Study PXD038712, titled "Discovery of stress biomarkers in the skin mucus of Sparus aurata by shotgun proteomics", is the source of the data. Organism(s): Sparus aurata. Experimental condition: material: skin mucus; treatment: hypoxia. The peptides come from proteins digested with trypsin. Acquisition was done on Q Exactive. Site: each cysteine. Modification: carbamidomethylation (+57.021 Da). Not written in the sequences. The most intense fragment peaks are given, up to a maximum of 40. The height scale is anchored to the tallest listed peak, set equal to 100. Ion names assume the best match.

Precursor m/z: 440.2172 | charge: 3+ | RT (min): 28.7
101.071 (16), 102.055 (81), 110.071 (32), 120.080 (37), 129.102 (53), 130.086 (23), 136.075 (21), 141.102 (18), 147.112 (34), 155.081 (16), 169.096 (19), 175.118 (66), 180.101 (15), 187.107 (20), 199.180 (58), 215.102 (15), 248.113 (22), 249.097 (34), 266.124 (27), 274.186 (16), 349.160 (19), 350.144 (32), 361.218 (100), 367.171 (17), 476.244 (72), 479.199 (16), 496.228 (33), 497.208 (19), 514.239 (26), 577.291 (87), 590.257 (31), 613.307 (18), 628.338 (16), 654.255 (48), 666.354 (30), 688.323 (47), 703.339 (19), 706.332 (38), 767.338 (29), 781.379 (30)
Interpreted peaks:
y3 361.218
y5 577.291
immonium E 102.055
y4 476.244
y1 175.118
y6-H2O 688.323
y6 706.332
immonium F 120.080
b2-NH3 249.097
b4-H2O 496.228
b3-NH3 350.144
immonium H 110.071
b2 266.124
b4 514.239
b2-H2O 248.113
internal SV 187.107
internal SV-H2O 169.096
b3-H2O 349.160
b4-NH3 497.208
b5 613.307
b3 367.171
y2 274.186
a1 101.071
Candidate peptides:
1. QHTFVETDSVR, probability 0.99
Elemental formula: C56H87N17O20; Calculated mass: 1317.6313 Da; Precursor mass error: -1.2 ppm; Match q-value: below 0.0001; Species: Sparus aurata; Order not fixed by the main ion series: Q1-H2